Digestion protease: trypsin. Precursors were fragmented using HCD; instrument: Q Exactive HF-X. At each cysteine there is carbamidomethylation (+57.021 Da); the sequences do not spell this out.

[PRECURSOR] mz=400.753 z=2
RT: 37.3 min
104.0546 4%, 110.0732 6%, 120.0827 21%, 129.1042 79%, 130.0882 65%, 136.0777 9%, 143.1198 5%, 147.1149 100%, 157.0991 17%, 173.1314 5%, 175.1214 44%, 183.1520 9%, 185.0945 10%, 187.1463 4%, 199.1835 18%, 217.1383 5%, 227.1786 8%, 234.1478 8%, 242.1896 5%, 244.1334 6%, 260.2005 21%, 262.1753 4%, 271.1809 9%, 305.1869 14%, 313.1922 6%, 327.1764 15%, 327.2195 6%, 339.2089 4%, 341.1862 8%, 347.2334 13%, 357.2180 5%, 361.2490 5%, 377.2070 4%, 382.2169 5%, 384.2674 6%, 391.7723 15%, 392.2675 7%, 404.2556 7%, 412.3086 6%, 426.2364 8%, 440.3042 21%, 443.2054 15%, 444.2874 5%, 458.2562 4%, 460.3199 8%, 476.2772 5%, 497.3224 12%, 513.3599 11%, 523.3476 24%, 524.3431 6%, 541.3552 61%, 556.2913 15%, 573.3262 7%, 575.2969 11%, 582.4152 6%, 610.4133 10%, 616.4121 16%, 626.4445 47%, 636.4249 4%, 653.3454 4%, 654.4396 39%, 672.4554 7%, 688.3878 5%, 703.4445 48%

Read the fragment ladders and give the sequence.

Given a precursor m/z of 400.753 and a charge of 2+, the neutral mass equals 799.491 Da.

y fragments, read from the C-terminus, starting with one water and one proton (19.018):
y1 147.1149: +128.0971 = K
y2 260.2005: +113.0856 = L/I
y3 347.2334: +87.0329 = S
y4 460.3199: +113.0865 = L/I
y? 616.4121: +156.0922 = maybe R, or G + V; order not shown
y? 703.4445: +87.0324 = S
Subtracting the last y ion from MH+: 97.05 = P

We read the b series from the N-terminus, starting from a proton (1.007):
b2 185.0945: +184.0872 = maybe P + S; order not shown
b? 341.1862: +156.0917 = maybe R, or G + V; order not shown

Sequence with mass gaps: PS<gap 156.0917>LSLK. Leu and Ile weigh the same, so both are written L.

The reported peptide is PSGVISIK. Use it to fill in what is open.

156.0917: GV, 156.090 by calculation
Peptide mass: 799.480 Da (calculated).

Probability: 85%
Competing matches: PSGVLSIK, 10%
Peak labels (top candidate): 147.1149: y_1; 260.2005: y_2; 347.2334: y_3; 460.3199: y_4; 616.4121: y_6; 703.4445: y_7; 185.0945: b_2; 341.1862: b_4; 129.1042: y_1-H2O; 130.0882: y_1-NH3; 242.1896: y_2-H2O; 157.0991: a_2; 313.1922: a_4; 244.1334: internal SGV; 357.2180: internal SGVI